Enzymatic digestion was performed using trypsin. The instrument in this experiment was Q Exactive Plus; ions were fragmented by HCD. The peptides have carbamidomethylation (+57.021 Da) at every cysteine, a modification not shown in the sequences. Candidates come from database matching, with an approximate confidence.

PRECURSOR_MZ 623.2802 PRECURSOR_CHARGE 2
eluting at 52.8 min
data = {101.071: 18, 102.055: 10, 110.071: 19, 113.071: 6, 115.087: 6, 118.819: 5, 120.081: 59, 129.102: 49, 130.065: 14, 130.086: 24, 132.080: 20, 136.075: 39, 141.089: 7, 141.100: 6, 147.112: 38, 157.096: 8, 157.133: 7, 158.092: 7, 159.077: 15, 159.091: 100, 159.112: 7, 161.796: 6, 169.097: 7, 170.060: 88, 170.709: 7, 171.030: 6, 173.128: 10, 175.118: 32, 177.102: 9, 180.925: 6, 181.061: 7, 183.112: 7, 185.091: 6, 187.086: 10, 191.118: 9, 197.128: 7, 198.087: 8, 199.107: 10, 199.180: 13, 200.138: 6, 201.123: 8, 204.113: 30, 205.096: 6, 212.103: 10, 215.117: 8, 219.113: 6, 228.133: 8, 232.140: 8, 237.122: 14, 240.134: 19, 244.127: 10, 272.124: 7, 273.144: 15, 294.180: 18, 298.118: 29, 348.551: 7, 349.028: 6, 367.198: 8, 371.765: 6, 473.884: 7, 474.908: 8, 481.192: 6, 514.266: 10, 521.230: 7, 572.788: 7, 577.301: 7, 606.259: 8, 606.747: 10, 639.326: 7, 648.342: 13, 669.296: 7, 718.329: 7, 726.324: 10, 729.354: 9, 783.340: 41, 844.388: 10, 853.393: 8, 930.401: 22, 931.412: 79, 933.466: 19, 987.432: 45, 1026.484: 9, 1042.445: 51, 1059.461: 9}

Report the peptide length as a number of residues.
Peptide length = 10 residues.

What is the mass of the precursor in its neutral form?
Mass (neutral) 1244.546 Da, computed as (m/z − 1.00728) × 2.

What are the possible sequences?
{"WQSDNTGYFK": 0.99}

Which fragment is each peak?
Imm-Q	101.07
Imm-F	120.08
y1-H2O+	129.10
y1-NH3+	130.09
Imm-Y	136.08
y1+	147.11
Imm-W	159.09
y2+	294.18
b2-NH3+	298.12
y4+	514.27
y9-H2O++	521.23
y6+	729.35
y7+	844.39
y8+	931.41
y9-NH3+	1042.45
y9+	1059.46

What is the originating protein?
Polysaccharide lyase (Mp_4g01700, A0AAF6B594), residues 231 to 240.

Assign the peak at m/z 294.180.
m/z 294.180: y2+, the last 2 residues (FK), charge 1+.

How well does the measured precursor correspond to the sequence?
The calculated m/z comes out at 623.2804, for an error of -0.3 ppm.